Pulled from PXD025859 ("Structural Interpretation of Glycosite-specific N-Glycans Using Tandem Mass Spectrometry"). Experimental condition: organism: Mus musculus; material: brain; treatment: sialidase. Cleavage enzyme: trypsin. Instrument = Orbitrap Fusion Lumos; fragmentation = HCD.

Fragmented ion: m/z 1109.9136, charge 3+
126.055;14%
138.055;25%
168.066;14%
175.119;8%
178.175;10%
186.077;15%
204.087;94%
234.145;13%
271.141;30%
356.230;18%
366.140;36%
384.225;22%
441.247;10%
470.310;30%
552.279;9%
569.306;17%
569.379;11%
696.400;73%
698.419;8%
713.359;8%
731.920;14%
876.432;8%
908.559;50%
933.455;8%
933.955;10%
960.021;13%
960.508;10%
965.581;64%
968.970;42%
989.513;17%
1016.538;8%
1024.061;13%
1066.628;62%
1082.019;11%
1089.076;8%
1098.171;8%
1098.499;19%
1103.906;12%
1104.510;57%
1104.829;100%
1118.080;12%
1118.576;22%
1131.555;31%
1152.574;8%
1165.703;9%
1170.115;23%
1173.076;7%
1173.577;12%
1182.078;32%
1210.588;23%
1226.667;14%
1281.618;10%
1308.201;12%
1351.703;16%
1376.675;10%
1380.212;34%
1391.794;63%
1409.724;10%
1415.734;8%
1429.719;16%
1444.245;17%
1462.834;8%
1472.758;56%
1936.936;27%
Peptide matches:
1. GVNIGGAGSYIYEKPQ[Deamidated]TEAPQ[Deamidated]VTGPIEVPVVR - 95%
Calculated mass: 3326.7034 Da | Precursor mass error: +4.7 ppm | Bond coverage: 22 of 31 | From protein: Cysteine-rich protein 2 (Crip2, Q9DCT8) | Location: 66-97 | Observed mass: 3326.719 Da
Peaks accounted for: 175.119 -> y1+; 470.310 -> y4+; 569.379 -> y5+; 698.419 -> y6+; 908.559 -> y8+; 965.581 -> y9+; 1066.628 -> y10+; 1165.703 -> y11+; 1391.794 -> y13+; 696.400 -> y13++; 1462.834 -> y14+; 731.920 -> y14++; 960.021 -> y18++; 1024.061 -> y19++; 1170.115 -> y21++; 1226.667 -> y22++; 1351.703 -> y24++; 1380.212 -> y25++; 1415.734 -> y26++; 1444.245 -> y27++; 1472.758 -> y28++; 271.141 -> b3+; 384.225 -> b4+; 441.247 -> b5+; 569.306 -> b7+; 713.359 -> b9+; 876.432 -> b10+; 989.513 -> b11+; 1152.574 -> b12+; 1281.618 -> b13+; 1409.724 -> b14+; 933.455 -> b18++; 1936.936 -> b19+; 968.970 -> b19++; 1082.019 -> b21++; 1131.555 -> b22++; 1182.078 -> b23++; 1210.588 -> b24++; 1429.719 -> b28++; 356.230 -> y3-NH3+; 552.279 -> b7-NH3+; 1173.076 -> b23-H2O++; 1103.906 -> prec-H2O+++; 933.955 -> b18++ M+1; 1173.577 -> b23-H2O++ M+1